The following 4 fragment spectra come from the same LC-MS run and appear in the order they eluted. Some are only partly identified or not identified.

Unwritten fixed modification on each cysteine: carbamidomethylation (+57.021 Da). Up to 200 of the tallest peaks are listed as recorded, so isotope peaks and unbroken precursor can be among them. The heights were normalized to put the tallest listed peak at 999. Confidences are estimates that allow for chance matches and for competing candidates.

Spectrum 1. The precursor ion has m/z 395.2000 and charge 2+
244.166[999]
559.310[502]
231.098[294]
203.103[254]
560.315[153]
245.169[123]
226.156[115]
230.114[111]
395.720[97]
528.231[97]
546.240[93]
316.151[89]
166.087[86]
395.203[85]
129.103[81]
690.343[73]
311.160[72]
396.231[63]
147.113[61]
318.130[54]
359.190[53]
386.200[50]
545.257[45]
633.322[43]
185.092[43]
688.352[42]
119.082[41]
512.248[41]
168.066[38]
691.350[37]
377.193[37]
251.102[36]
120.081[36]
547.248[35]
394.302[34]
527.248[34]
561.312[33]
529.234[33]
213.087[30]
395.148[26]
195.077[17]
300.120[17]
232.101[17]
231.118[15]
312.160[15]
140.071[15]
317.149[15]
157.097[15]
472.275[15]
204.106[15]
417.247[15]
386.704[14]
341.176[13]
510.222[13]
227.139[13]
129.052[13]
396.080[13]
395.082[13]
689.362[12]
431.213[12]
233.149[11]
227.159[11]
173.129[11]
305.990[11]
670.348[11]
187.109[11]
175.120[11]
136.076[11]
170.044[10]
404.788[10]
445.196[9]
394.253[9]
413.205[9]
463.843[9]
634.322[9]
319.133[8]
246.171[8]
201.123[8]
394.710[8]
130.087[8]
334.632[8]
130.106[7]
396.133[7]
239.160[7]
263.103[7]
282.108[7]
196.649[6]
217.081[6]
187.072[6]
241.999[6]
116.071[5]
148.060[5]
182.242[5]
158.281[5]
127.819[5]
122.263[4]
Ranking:
  TQ(deam)SIDPK 90%
Molecular formula: C33H56N8O14
Assignments: y1-H2O (129.103) | y1-NH3 (130.087) | y1-H2O isotope (130.106) | y1 (147.113) | SI-CO internal (173.129) | SI internal (201.123) | a2 (203.103) | a2 isotope (204.106) | b2-H2O (213.087) | Q(deam)S internal (217.081) | y2-H2O (226.156) | y2-NH3 (227.139) | y2-H2O isotope (227.159) | b2 (231.098) | b2 isotope (232.101) | y2 (244.166) | y2 isotope (245.169) | y2 2nd isotope (246.171) | b3-H2O (300.120) | SID internal (316.151) | b3 (318.130) | b3 isotope (319.133) | y3 (359.190) | parent-H2O++ (386.200) | parent-H2O++ isotope (386.704) | parent++ (395.203) | b4-H2O (413.205) | b4 (431.213) | Q(deam)SID internal (445.196) | y4 (472.275) | b5-H2O (528.231) | b5-H2O isotope (529.234) | b5 (546.240) | b5 isotope (547.248) | y5 (559.310) | y5 isotope (560.315) | y6 (688.352)

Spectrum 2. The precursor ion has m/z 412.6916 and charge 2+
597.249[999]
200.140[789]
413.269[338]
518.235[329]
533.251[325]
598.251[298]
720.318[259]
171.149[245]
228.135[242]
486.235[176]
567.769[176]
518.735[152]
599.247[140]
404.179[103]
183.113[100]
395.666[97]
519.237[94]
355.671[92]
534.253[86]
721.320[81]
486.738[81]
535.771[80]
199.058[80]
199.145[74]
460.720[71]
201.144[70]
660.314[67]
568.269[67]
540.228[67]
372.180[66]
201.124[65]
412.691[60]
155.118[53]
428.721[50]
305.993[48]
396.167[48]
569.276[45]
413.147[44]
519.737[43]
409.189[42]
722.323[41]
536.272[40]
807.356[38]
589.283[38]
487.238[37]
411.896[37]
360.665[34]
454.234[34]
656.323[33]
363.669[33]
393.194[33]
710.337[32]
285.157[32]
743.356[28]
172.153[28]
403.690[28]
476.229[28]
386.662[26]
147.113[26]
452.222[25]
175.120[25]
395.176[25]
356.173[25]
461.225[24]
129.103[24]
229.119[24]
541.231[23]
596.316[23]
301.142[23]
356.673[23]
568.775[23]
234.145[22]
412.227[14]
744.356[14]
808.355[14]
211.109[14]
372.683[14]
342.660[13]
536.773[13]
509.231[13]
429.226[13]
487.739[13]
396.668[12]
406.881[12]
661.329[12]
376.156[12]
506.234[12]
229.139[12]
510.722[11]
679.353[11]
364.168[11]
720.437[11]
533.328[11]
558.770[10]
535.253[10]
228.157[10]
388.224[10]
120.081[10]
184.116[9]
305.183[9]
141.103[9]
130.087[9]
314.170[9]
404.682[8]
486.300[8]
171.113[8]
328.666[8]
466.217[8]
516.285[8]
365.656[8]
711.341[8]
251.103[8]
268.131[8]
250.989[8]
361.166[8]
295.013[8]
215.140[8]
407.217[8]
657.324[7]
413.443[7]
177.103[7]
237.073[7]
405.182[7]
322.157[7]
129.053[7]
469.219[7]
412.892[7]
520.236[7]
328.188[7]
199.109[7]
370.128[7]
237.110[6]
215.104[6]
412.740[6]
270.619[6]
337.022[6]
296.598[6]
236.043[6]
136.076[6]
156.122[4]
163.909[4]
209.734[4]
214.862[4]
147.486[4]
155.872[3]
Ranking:
  NLGMSM(ox)R 80%
  NLGM(ox)SMR 15%
Assignments for the leading candidate: LG internal (171.113) | y1 (175.120) | a2 (200.140) | a2 isotope (201.144) | b2-NH3 (211.109) | b2 (228.135) | b2 isotope (229.139) | b3-NH3 (268.131) | y4++ (270.619) | b3 (285.157) | y2 (322.157) | y6++ (355.671) | y6++ isotope (356.173) | y6++ 2nd isotope (356.673) | parent-H2O++ (403.690) | parent-NH3++ (404.179) | parent-NH3++ isotope (404.682) | parent-NH3++ 2nd isotope (405.182) | y3 (409.189) | parent++ (412.691) | y4-CH4SO (476.229) | y5-CH4SO (533.251) | y5-CH4SO isotope (534.253) | y5-CH4SO 2nd isotope (535.253) | y4 (540.228) | y4 isotope (541.231) | y5 (597.249) | y5 isotope (598.251) | y6 (710.337) | y6 isotope (711.341)

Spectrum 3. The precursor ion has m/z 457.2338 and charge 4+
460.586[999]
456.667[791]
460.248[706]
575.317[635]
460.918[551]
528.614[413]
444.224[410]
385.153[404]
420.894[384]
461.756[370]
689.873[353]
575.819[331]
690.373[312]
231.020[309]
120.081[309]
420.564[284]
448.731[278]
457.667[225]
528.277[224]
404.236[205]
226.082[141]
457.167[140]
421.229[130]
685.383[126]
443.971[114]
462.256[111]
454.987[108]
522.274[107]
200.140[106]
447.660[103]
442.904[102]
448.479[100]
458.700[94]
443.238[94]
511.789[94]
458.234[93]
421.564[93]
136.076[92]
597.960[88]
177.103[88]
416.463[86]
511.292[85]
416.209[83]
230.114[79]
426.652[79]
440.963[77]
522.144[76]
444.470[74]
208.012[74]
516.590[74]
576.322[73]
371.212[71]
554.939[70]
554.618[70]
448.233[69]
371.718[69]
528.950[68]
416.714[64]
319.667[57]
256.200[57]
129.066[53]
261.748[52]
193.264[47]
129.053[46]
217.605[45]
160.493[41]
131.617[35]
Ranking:
  ENGFTQQVYHKYRR 90%
Molecular formula: C81H120N26O23
Assignments: imm F (120.081) | imm Y (136.076) | b2-H2O (226.082) | y10+++ (460.248) | y10+++ isotope (460.586) | y10+++ 2nd isotope (460.918) | y6++ (461.756) | y6++ isotope (462.256) | y7++ (511.292) | y7++ isotope (511.789) | y12+++ (528.277) | y12+++ isotope (528.614) | y12+++ 2nd isotope (528.950) | y8++ (575.317) | y8++ isotope (575.819) | y8++ 2nd isotope (576.322) | y10++ (689.873) | y10++ isotope (690.373)

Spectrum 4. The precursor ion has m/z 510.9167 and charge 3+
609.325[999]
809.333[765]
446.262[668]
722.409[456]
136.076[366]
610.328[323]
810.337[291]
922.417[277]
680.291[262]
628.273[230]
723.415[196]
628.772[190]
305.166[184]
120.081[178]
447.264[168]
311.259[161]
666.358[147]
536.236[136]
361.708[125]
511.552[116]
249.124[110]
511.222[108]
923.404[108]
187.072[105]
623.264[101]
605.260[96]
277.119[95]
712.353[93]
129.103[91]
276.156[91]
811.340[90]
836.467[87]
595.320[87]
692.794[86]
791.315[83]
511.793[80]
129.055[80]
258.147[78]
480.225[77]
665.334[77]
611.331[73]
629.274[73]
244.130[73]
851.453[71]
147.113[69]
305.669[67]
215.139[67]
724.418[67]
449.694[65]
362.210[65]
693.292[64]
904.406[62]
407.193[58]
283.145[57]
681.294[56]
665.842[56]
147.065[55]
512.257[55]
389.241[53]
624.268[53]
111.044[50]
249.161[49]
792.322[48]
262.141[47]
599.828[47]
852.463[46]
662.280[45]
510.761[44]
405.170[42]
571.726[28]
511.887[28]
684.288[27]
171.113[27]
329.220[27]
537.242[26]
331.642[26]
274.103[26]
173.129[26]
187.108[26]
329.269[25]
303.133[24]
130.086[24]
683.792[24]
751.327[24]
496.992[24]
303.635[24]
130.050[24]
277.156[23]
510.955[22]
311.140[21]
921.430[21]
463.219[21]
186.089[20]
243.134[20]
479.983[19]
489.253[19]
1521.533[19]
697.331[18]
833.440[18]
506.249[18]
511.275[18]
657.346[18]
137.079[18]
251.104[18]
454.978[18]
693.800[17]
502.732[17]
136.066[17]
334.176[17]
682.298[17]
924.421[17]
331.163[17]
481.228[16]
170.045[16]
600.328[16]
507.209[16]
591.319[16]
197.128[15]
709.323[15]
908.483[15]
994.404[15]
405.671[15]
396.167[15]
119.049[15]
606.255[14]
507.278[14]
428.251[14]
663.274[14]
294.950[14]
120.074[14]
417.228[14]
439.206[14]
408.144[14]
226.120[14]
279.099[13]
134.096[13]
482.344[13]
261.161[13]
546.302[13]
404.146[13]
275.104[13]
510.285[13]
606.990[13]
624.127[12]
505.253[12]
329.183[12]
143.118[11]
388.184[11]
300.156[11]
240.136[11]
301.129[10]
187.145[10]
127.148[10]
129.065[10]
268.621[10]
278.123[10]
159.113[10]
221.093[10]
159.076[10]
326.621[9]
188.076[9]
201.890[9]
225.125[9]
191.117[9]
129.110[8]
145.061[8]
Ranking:
  KDYESGQ(deam)LYGLEK 99%
Molecular formula: C68H103N15O25
Assignments: y1-H2O (129.103) | y1-NH3 (130.086) | imm Y (136.076) | imm Y isotope (137.079) | GL-CO internal (143.118) | SG internal (145.061) | y1 (147.113) | GQ(deam)-CO internal (159.076) | GL internal (171.113) | GQ(deam) internal (187.072) | GQ(deam) internal isotope (188.076) | Q(deam)L-CO internal (215.139) | YG internal (221.093) | b2-H2O (226.120) | Q(deam)L internal (243.134) | b2 (244.130) | LY-CO internal (249.161) | DY-CO internal (251.104) | y2-H2O (258.147) | b4++ (268.621) | ESG internal (274.103) | y2 (276.156) | LY internal (277.156) | DY internal (279.099) | GQ(deam)L internal (300.156) | b5-H2O++ (303.133) | y5++ (305.166) | y5++ isotope (305.669) | b6-H2O++ (331.642) | LYG internal (334.176) | y6++ (361.708) | y6++ isotope (362.210) | y3 (389.241) | b7-H2O++ (396.167) | b7++ (405.170) | b7++ isotope (405.671) | b3 (407.193) | DYE internal (408.144) | y7-H2O++ (417.228) | y4-H2O (428.251) | y4 (446.262) | LYGL internal (447.264) | GQ(deam)LY internal (463.219) | y9-H2O++ (489.253) | b4 (536.236) | b4 isotope (537.242) | y5-H2O (591.319) | b5-H2O (605.260) | y5 (609.325) | y5 isotope (610.328) | y5 2nd isotope (611.331) | b5 (623.264) | b5 isotope (624.268) | b6-H2O (662.280) | b6 (680.291) | b6 isotope (681.294) | b6 2nd isotope (682.298) | y6 (722.409) | y6 isotope (723.415) | y6 2nd isotope (724.418) | b7-H2O (791.315) | b7-H2O isotope (792.322) | b7 (809.333) | b7 isotope (810.337) | b7 2nd isotope (811.340) | y7-H2O (833.440) | y7 (851.453) | y7 isotope (852.463) | b8-H2O (904.406) | y8 (908.483) | b8 (922.417)

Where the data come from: The sample was prepared from Homo sapiens. The enzyme used for digestion was trypsin. Spectra were acquired by HCD fragmentation.